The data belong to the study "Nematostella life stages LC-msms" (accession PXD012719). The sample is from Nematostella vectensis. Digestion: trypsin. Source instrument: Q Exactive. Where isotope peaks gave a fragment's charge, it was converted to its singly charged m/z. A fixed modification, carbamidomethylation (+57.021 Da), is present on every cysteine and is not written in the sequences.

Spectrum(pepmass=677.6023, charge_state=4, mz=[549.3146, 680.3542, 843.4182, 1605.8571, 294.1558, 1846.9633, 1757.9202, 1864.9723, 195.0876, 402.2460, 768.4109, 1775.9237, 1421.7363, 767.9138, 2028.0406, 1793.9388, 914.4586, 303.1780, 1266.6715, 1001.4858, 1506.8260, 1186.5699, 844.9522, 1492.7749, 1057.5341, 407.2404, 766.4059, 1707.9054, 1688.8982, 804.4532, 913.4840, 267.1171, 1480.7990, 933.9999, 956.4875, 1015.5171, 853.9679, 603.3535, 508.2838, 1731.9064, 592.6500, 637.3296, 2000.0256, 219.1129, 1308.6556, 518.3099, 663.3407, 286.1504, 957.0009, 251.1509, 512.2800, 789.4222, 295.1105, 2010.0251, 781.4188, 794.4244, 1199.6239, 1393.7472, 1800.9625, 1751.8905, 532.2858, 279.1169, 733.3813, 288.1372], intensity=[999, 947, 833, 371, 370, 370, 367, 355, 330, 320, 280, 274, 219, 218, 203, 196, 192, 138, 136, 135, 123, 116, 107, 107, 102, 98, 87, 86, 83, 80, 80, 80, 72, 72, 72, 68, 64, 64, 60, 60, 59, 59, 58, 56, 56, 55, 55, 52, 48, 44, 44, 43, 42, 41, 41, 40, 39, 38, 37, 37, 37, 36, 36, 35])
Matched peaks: 195.0876 is b2; 267.1171 is internal YM-28; 279.1169 is internal MF; 286.1504 is y2-17; 294.1558 is b3; 295.1105 is internal YM; 303.1780 is y2; 402.2460 is y3; 407.2404 is b4; 508.2838 is b5; 512.2800 is b13^3+; 532.2858 is y4-17; 549.3146 is y4; 637.3296 is b6; 680.3542 is y5; 767.9138 is b13^2+; 768.4109 is b13^2+ iso1; 794.4244 is b14-18^2+; 843.4182 is y6; 844.9522 is b15-18^2+; 914.4586 is y7; 1001.4858 is y8; 1308.6556 is b11; 1393.7472 is a12; 1421.7363 is b12; 1605.8571 is b14; 1688.8982 is b15-18; 1775.9237 is b16-18; 1793.9388 is b16; 1846.9633 is b17-18; 1864.9723 is b17; 2010.0251 is b18-18; 2028.0406 is b18
Likeliest peptide: GHVLTEKEREELLATSAYMFVQR
Chance of being right: 0.99
Also possible: nothing close
Modified residues: none; Chemical formula: C119H191N33O37S; Precursor mass error: +0.1 ppm; Explained intensity: 76%; Bond coverage: 16 of 22; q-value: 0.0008; From protein: Propionyl-CoA carboxylase alpha chain, mitochondrial (NEMVEDRAFT_v1g171935, A7SLP5); Residues: 490-512; Precursor neutral mass: 2706.380 Da; Order not shown by the fragments: G1-H2, K7-E11, Q22-R23